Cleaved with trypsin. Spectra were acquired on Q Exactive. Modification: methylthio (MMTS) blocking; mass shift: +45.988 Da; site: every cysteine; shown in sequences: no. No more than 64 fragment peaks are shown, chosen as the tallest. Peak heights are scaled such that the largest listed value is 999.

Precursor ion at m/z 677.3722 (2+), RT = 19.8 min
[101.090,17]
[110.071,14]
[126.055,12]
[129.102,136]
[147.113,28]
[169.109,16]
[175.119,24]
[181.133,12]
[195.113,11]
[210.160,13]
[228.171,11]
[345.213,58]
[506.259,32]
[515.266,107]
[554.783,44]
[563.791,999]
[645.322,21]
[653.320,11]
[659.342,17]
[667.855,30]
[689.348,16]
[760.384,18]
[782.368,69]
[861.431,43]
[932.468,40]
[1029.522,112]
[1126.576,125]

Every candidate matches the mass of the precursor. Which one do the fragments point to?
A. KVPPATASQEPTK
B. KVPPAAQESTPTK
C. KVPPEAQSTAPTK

A, peptide KVPPATASQEPTK. The b and y ions that match come to 11 for A, 9 for B and 8 for C.

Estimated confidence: high, 99%
Fragment annotation:
  129.102 y1-H2O
  147.113 y1
  195.113 internal-PP
  210.160 b2-H2O
  228.171 b2
  345.213 y3
  506.259 y10-H2O^2
  515.266 y10^2
  554.783 y11-H2O^2
  563.791 y11^2
  689.348 y6
  760.384 y7
  861.431 y8
  932.468 y9
  1029.522 y10
  1126.576 y11